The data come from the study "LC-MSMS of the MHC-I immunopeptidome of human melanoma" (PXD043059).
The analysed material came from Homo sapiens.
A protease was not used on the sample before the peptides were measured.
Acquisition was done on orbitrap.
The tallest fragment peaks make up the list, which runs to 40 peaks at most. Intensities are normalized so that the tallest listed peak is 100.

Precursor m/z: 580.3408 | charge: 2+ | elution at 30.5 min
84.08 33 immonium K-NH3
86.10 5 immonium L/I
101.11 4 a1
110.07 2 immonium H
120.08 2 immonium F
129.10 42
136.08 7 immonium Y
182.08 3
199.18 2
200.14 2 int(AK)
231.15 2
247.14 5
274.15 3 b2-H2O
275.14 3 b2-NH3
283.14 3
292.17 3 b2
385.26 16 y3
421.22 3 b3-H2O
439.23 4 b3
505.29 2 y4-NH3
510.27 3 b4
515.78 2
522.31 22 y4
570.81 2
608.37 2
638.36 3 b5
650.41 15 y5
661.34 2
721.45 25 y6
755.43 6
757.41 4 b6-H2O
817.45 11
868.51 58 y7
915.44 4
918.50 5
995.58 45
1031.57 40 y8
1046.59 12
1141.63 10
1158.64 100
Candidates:
1. KYFAKHPRL [0.99]
Modified residues: none
Theoretical neutral mass: 1158.6662 Da
Precursor mass error: +0.7 ppm
Explained intensity: 50%
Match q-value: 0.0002
Source protein: Utrophin (UTRN, P46939)
Protein positions: 3141-3149
Measured neutral mass: 1158.667 Da